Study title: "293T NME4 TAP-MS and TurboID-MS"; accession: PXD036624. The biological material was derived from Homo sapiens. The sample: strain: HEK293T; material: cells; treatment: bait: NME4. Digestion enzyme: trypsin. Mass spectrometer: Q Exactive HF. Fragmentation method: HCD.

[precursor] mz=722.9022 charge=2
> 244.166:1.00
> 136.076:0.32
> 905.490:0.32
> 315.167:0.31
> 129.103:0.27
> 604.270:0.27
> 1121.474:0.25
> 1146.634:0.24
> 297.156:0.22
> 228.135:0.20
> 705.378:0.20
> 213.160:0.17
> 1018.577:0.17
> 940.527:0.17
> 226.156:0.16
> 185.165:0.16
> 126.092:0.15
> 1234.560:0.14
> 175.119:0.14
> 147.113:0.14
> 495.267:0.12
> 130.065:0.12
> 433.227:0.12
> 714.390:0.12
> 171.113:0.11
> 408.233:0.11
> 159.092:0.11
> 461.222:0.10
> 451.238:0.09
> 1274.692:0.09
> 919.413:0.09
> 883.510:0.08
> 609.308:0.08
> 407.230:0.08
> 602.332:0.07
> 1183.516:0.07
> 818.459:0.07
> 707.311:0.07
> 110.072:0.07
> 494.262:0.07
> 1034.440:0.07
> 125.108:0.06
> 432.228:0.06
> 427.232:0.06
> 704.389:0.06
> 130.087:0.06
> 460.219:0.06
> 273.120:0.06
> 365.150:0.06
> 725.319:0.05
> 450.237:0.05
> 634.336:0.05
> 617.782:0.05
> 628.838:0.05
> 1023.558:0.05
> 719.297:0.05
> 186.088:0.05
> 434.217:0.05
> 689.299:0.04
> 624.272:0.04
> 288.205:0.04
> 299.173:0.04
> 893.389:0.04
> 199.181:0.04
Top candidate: [Acetyl]-KQQISLATQMVR
Reliability: 0.85
Not ruled out: something else, probability 0.15
Chemical formula: C61H109N19O19S; Calculated mass: 1443.7868 Da; Matched intensity: 21%; Bond coverage: 8 of 11; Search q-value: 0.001
Annotated peaks: 175.119: y1, 634.336: y5, 705.378: y6, 818.459: y7, 905.490: y8, 1018.577: y9, 1146.634: y10, 1274.692: y11, 171.113: b1, 299.173: b2, 427.232: b3, 628.838: y11-H2O++, 1023.558: b9-NH3, 714.390: parent-NH3++